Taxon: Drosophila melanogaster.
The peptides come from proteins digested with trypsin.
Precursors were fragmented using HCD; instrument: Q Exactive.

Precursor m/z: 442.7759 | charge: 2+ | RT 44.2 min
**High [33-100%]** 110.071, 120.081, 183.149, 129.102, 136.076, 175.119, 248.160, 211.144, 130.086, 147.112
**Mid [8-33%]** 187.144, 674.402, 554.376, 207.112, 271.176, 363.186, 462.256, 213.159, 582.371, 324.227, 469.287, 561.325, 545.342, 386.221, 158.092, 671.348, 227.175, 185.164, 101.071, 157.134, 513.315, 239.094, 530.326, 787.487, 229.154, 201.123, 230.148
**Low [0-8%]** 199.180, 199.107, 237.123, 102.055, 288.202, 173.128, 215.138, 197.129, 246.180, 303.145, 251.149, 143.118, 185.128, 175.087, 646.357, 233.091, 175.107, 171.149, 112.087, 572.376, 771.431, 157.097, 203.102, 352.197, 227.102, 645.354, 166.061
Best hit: PLLVVDTK
How sure: 99%
Modified residues: none
Theoretical neutral mass: 883.5379 Da
Precursor error: -0.7 ppm
Intensity explained: 35%
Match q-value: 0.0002
Source protein: Coatomer subunit alpha (alphaCOP, O77285)
Species: Drosophila melanogaster
Observed mass: 883.537 Da
Order not shown by the fragments: none
Annotation:
183.149  a2
129.102  y1-H2O
248.160  y2
211.144  b2
130.086  y1-NH3
147.112  y1
674.402  y6
363.186  y3
462.256  y4
324.227  b3
561.325  y5
787.487  y7
230.148  y2-H2O